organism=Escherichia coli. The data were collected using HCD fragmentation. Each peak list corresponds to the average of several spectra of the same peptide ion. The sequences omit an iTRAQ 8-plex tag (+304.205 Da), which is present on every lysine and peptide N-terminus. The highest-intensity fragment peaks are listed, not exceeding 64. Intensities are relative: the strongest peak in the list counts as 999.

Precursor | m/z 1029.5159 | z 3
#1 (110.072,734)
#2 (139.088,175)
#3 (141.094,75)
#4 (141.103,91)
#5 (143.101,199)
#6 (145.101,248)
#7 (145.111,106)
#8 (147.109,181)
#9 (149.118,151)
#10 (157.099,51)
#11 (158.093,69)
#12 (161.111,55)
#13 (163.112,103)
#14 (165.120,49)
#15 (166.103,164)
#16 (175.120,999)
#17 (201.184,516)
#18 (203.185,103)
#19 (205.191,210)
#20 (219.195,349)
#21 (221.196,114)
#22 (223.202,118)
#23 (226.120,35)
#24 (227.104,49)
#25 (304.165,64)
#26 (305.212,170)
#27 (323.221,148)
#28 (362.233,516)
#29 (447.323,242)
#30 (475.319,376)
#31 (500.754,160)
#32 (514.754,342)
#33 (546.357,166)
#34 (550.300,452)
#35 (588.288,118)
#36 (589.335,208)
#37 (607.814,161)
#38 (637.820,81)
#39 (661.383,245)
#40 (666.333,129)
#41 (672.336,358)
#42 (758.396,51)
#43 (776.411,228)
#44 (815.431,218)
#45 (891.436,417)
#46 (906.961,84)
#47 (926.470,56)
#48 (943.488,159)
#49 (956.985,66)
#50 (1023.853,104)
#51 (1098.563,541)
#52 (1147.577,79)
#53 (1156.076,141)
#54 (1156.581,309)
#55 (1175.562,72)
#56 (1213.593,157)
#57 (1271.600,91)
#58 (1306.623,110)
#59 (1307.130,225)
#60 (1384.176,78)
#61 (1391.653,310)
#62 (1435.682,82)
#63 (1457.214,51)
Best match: GLADDDHFVGLAIDEDRQPELTAER, probability 99%
Formula: C125[13C]7H208N37[15N]O47 | Theoretical neutral mass: 3085.5259 Da | Cleavages seen: 19 of 24
Explained peaks:
175.12	y1
110.07	immonium H
1098.56	y19^2
362.23	b1
550.30	y9^2
891.44	b6
475.32	b2
672.34	y11^2
514.75	b7^2
1156.58	y20^2 M+1
661.38	b4
447.32	a2
776.41	b5
1307.13	y23^2 M+1
815.43	y7
589.34	y5
305.21	intact tag
546.36	b3
607.81	y10^2
943.49	y8
1213.59	y21^2
1156.08	y20^2
666.33	b10^2
588.29	b8^2
1306.62	y23^2
1023.85	precursor-NH3^3
906.96	y16^2
637.82	b9^2
1147.58	a8
1175.56	b8
158.09	y1-NH3
304.17	y2
926.47	y8-NH3
758.40	b12^2
157.10	VG internal
227.10	PE internal
226.12	QP internal